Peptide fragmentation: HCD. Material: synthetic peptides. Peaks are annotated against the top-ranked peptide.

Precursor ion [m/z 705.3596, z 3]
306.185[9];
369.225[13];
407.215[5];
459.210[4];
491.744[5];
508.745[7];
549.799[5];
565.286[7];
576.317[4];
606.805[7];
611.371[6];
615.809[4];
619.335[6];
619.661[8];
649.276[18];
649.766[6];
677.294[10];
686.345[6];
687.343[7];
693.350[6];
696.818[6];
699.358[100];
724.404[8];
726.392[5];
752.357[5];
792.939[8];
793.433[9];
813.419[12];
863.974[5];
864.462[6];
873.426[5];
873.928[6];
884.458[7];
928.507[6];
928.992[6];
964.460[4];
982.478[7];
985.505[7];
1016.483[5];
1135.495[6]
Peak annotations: y3 at 369.225, y6 at 611.371, y6^2 at 306.185, y7 at 726.392, y8 at 813.419, y8^2 at 407.215, y9 at 884.458, y10 at 985.505, y11^2 at 549.799, y14^2 at 724.404, y15^2 at 792.939, y17^2 at 863.974, y17^3 at 576.317, y18^3 at 619.335, b8^2 at 459.210, b9 at 1016.483, b9^2 at 508.745, b10^2 at 565.286, b11^2 at 615.809, b14^2 at 752.357, b17^2 at 873.426, b11-H2O^2 at 606.805, parent-H2O^3 at 699.358, b17^2 13C at 873.928
Leading candidate: EEEAAHHLVLTASDGGKPPR (confidence 99%)
Modifications: none | Monoisotopic mass: 2113.0552 Da | Mass error: +0.8 ppm | Neutral mass: 2113.057 Da | Order not fixed by the main ion series: H7-L8, G15-K17, P18-R20